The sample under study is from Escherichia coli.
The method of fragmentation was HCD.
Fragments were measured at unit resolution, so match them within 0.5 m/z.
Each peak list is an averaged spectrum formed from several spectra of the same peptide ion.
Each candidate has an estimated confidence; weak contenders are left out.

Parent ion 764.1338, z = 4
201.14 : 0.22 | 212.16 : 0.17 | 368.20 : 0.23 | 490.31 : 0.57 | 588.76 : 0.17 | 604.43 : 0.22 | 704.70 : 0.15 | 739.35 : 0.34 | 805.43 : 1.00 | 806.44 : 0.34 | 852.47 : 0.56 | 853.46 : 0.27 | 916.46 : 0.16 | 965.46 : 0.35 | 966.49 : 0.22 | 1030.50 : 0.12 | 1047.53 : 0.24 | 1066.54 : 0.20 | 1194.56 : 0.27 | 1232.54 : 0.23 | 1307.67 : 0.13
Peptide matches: {"ISN[+0.9840]AHSQLLTQLQQQLSDNQSDIDSLR": 0.90}
Chemical formula: C126H209N39O49
Intensity explained: 85%
Source protein: Cell division coordinator CpoB (cpoB, P45955)
Residues the ladder does not order: I1-S2, N3-Q7, Q13-D18, N19-Q20, S21-I23, D24-R27
Fragment annotation:
b2: 201.14
y4: 490.31
b7: 739.35
y7: 805.43
y7 M+1: 806.44
b8: 852.47
b8 M+1: 853.46
y8-NH3: 916.46
b9: 965.46
b9 M+1: 966.49
y9-NH3: 1030.50
y9: 1047.53
b10: 1066.54
b11: 1194.56
y11-NH3: 1232.54
b12: 1307.67